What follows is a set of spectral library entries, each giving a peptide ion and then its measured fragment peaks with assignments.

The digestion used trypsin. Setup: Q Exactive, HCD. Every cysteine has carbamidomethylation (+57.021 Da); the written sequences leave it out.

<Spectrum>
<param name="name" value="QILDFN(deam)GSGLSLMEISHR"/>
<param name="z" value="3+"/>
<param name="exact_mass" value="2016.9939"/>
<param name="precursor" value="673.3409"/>
<peak_mz>141.066 143.118 145.061 147.113 157.134 158.092 159.091 169.133 171.113 173.128 175.119 183.113 185.128 185.165 187.071 187.107 187.144 193.097 195.088 196.144 197.128 199.180 200.139 201.123 212.103 213.087 214.155 215.139 217.137 218.150 224.139 225.124 227.175 228.134 229.118 233.164 235.108 239.114 240.098 242.077 242.150 243.134 258.108 258.145 261.090 262.151 263.102 272.173 275.171 286.140 295.151 299.099 312.178 331.209 334.138 337.224 338.208 376.193 386.692 399.210 402.199 402.246 407.228 452.249 453.235 486.751 489.278 501.314 512.294 590.325 599.319 623.325 641.337 643.830 644.332 701.342 714.348 747.376 772.377 774.880 779.953 780.452 824.456 832.891 885.461 901.473 915.422 932.479 954.478 961.500 966.487 972.493 1085.579 1097.530 1115.534 1116.538 1142.602 1229.629 1401.683 1402.688</peak_mz>
<y>51 183 93 261 102 101 230 349 104 252 715 254 53 124 105 84 152 90 128 319 763 241 86 489 104 51 932 304 140 50 189 154 125 131 597 87 394 164 114 99 322 196 56 96 89 116 56 52 112 88 94 117 106 50 51 86 196 122 176 697 146 105 156 292 142 98 101 103 713 192 89 98 776 147 168 255 135 93 999 202 130 172 100 50 492 145 251 121 51 51 116 940 118 121 101 120 191 157 83 90</y>
<ann>"" "GL-CO internal" "GS internal" "" "" "y1-NH3" "" "" "GL internal" "LS-CO internal" "y1" "LS-H2O internal" "" "" "" "" "" "" "" "" "" "IL-CO internal" "" "LS internal" "" "" "a2" "EI-CO internal" "" "" "b2-H2O" "b2-NH3" "IL internal" "" "LD internal" "" "DF-CO internal" "" "" "" "b2" "EI internal" "" "SGL internal" "ME internal" "" "DF internal" "" "" "" "y2-NH3" "" "y2" "" "" "b3-H2O" "b3-NH3" "" "y6++" "y3" "" "" "" "b4-H2O" "b4-NH3" "y8++" "" "" "y4" "" "b5-H2O" "y5-H2O" "y5" "y12++" "y12++ isotope" "y13++" "b6-H2O" "" "y6" "y14++" "" "" "" "" "y7" "" "b9-H2O" "" "y8-H2O" "" "" "y8" "y9" "" "b11-H2O" "b11-H2O isotope" "y10" "y11" "y13" "y13 isotope"</ann>
</Spectrum>
How sure: confident

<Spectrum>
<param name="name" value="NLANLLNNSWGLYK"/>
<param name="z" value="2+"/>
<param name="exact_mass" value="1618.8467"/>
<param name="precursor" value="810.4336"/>
<peak_mz>120.081 129.102 130.065 130.086 136.076 138.091 141.066 141.102 143.118 147.113 155.082 155.118 157.134 158.093 159.092 169.061 169.098 171.113 173.092 175.119 183.113 183.149 185.129 186.087 186.124 187.072 187.108 187.145 197.129 199.181 200.139 201.123 204.135 211.107 211.144 212.103 213.087 215.139 216.099 227.176 228.134 229.093 229.119 233.164 237.124 240.134 244.093 244.108 246.157 249.160 254.150 258.145 261.159 265.119 268.202 271.177 280.130 281.161 282.144 286.139 288.204 292.164 296.196 299.171 301.187 309.155 310.176 322.188 327.167 341.218 367.233 368.193 376.150 379.161 394.246 395.230 396.187 412.256 413.215 423.259 464.251 480.281 498.304 509.272 526.298 623.280 666.361 672.309 736.357 753.391 867.434 964.449 981.478 1077.549 1094.563 1207.646 1304.672 1321.692 1358.654 1392.728</peak_mz>
<y>278 227 60 100 316 42 32 99 45 204 33 114 45 33 90 39 32 53 38 101 217 58 34 203 32 47 33 41 46 53 999 81 35 162 56 46 43 51 33 38 916 52 38 60 61 145 31 37 35 31 55 43 32 49 34 43 37 80 138 63 34 64 64 522 118 63 284 36 41 61 102 69 60 31 31 33 84 51 176 72 50 296 37 105 157 34 167 32 86 134 120 83 417 60 308 112 41 143 40 110</y>
<ann>"" "y1-H2O" "" "y1-NH3" "imm Y" "" "" "" "GL-CO internal" "y1" "" "" "LA-CO internal" "AN-CO internal" "imm W" "" "" "GL internal" "" "" "" "" "LA internal" "AN internal" "" "" "" "" "" "LL-CO internal" "a2" "" "" "b2-NH3" "" "" "" "" "" "LL internal" "b2" "NN internal" "" "" "" "" "" "WG internal" "" "" "" "" "" "" "" "a3" "" "b3-H2O" "b3-NH3" "" "" "y2-H2O" "" "b3" "" "" "y2" "" "" "NLL internal" "" "" "" "" "" "" "b4-NH3" "LANL internal" "b4" "y3" "" "y4" "a5" "b5-NH3" "b5" "" "y5" "" "" "y6" "y7" "y8-NH3" "y8" "" "y9" "y10" "y11-NH3" "y11" "" "y12"</ann>
</Spectrum>
How sure: fairly confident
Also possible: NLANLLNSNWGLYK: doubtful

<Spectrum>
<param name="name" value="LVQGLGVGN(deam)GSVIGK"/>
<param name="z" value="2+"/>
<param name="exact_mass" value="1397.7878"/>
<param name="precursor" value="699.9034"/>
<peak_mz>101.071 104.050 110.072 117.102 120.081 129.066 129.102 130.086 133.076 136.076 141.066 141.102 143.118 147.113 157.097 158.092 159.091 168.077 169.061 171.113 173.128 175.119 183.113 185.165 186.087 186.124 187.108 201.123 203.114 204.134 207.113 209.092 213.160 226.118 228.134 230.077 253.227 254.149 270.180 271.176 281.159 281.223 282.145 282.181 284.197 285.155 299.099 299.171 299.207 311.171 313.150 317.218 327.202 329.145 338.182 339.166 341.145 341.218 353.145 353.218 356.192 357.212 370.244 388.182 395.229 398.167 398.239 409.281 410.239 412.255 416.177 416.286 438.234 440.286 455.188 466.302 483.328 501.266 503.318 511.250 529.261 544.273 554.257 560.340 568.273 572.266 584.819 667.344 675.366 685.353 724.364 732.388 831.458 852.417 888.478 965.504 1001.563 1058.583 1169.615 1186.643</peak_mz>
<y>654 103 134 33 101 50 463 116 226 229 37 42 50 203 49 69 73 89 45 86 58 88 42 999 310 108 60 44 74 656 33 41 388 83 211 34 46 61 46 71 38 39 184 37 94 115 49 349 53 56 165 439 50 43 43 282 33 151 33 75 36 43 64 41 39 89 202 46 180 72 87 96 143 40 40 41 68 33 35 57 45 33 48 259 38 34 318 67 81 49 41 596 115 47 506 42 70 242 87 39</y>
<ann>"imm Q" "" "" "" "" "" "y1-H2O" "y1-NH3" "" "" "" "" "GL-CO internal" "y1" "GV internal" "QG-CO internal" "" "" "" "GL internal" "" "" "" "a2" "QG internal" "y2-H2O" "y2-NH3" "" "" "y2" "" "" "b2" "" "VQ internal" "GN(deam)G internal" "" "" "LGV internal" "" "" "" "" "" "" "VQG internal" "" "QGL internal" "y3-H2O" "" "" "y3" "GLGV internal" "GVGN(deam) internal" "" "" "" "b3" "" "" "QGLG internal" "GSVI internal" "a4" "" "" "" "b4" "" "" "" "" "y4" "" "" "" "" "" "" "y5" "" "" "" "" "y6" "" "" "y13-H2O++" "" "y7" "" "" "y8" "y9" "" "y10" "b11-H2O" "y11" "y12" "y13-NH3" "y13"</ann>
</Spectrum>
How sure: confident